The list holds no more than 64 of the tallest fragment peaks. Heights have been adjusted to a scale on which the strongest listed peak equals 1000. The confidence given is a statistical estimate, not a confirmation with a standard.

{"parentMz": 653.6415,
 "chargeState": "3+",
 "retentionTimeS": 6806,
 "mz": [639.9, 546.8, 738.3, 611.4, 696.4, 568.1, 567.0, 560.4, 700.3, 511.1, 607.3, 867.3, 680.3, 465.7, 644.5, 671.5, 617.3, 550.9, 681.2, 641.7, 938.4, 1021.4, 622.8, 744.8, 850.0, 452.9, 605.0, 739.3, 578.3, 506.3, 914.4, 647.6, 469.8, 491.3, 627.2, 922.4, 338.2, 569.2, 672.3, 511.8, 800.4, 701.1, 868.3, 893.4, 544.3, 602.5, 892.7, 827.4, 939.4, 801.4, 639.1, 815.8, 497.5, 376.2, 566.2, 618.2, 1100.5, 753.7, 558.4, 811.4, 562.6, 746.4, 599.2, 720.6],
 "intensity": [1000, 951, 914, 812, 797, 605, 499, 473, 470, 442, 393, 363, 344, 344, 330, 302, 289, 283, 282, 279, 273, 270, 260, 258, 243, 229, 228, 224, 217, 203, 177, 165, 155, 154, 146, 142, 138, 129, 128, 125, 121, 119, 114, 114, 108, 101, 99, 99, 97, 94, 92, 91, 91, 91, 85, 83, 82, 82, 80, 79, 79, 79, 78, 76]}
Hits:
- (+229.16)-NFSPSC(+57.02)VAEGLDDYR (very strong, 99%)
Mods: a TMT 6/10/11-plex tag on the N-terminus and carbamidomethylation on C6 | Chemical formula: C81[13C]4H128N21[15N]O29S | Precursor error: -0.8 ppm | Explained intensity: 55% | Neutral mass: 1957.903 Da | Specificity: one end was not made by the enzyme | Stretches of unproven order: N1-F2, P4-S5
Ions assigned:
639.9 b10^2
546.8 b8^2
738.3 y6
611.4 b9^2
696.4 b11^2
568.1 y4
511.1 b7^2
867.3 y7
681.2 y5
938.4 y8
1021.4 b7
744.8 b12-18^2
739.3 y6 iso1
578.3 b3
647.6 precursor-18^3
469.8 y8^2
491.3 b2
922.4 b6
338.2 y2
569.2 y4 iso1
868.3 y7 iso1
893.4 b14^2
602.5 b9-18^2
939.4 y8 iso1
753.7 b12^2
811.4 b13^2
599.2 y10^2

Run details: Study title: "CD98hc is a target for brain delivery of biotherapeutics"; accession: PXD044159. The biological material was derived from Homo sapiens. Protease used: trypsin. These are CID spectra acquired on Orbitrap Fusion. Low-resolution MS/MS; allow 0.5 m/z on fragment masses.